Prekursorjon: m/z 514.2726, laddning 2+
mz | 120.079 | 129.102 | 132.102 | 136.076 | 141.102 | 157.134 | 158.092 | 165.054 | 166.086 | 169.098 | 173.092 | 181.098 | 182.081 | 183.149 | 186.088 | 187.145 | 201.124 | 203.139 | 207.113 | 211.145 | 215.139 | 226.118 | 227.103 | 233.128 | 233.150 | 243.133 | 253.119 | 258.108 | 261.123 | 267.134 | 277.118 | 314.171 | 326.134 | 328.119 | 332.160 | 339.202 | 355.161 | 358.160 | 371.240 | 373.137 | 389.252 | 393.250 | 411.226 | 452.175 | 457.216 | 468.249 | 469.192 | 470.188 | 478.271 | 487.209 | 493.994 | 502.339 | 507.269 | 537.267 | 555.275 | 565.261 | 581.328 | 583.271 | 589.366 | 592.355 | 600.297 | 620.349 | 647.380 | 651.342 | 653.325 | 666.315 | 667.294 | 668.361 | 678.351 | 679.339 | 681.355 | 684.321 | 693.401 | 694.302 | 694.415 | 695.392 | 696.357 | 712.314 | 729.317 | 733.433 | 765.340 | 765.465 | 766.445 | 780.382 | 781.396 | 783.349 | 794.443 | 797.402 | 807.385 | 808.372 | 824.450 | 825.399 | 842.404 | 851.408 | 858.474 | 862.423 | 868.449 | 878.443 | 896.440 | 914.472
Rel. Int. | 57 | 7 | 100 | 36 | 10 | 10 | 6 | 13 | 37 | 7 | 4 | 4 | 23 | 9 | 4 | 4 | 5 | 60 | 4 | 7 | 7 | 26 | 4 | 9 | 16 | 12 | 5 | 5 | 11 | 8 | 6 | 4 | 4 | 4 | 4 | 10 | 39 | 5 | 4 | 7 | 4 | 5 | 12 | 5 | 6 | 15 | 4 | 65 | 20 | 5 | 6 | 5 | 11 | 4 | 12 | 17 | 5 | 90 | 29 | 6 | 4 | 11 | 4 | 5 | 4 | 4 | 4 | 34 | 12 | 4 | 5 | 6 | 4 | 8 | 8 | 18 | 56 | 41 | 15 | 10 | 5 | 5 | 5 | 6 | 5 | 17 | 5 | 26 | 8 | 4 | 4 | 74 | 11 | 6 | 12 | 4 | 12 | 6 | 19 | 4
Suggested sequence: LPQEDLEAL, probability 0.99
Formula: C45H74N10O17
Monoisotopic mass: 1026.5233 Da
Share of listed intensity explained: 51%
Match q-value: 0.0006
Organism: Homo sapiens
Stretches of unproven order: L1-P2
Annotated peaks: 132.10 [y1], 183.15 [a2], 203.14 [y2], 211.15 [b2], 314.17 [y3-H2O], 339.20 [b3], 355.16 [internal PQE], 358.16 [internal EDL], 373.14 [internal QED], 468.25 [b4], 470.19 [internal PQED], 555.28 [a5], 565.26 [b5-H2O], 583.27 [b5], 668.36 [a6], 678.35 [b6-H2O], 679.34 [b6-NH3], 696.36 [b6], 712.31 [internal PQEDLE], 797.40 [a7], 807.39 [b7-H2O], 808.37 [b7-NH3], 825.40 [b7], 896.44 [b8]

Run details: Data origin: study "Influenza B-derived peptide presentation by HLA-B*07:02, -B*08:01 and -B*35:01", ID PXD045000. Sample source (organism): Homo sapiens. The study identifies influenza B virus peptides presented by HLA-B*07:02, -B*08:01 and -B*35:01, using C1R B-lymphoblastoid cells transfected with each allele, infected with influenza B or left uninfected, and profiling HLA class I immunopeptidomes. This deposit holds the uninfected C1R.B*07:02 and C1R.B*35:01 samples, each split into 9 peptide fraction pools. These are peptides measured without any protease digest. Mass spectrometer used: Q Exactive.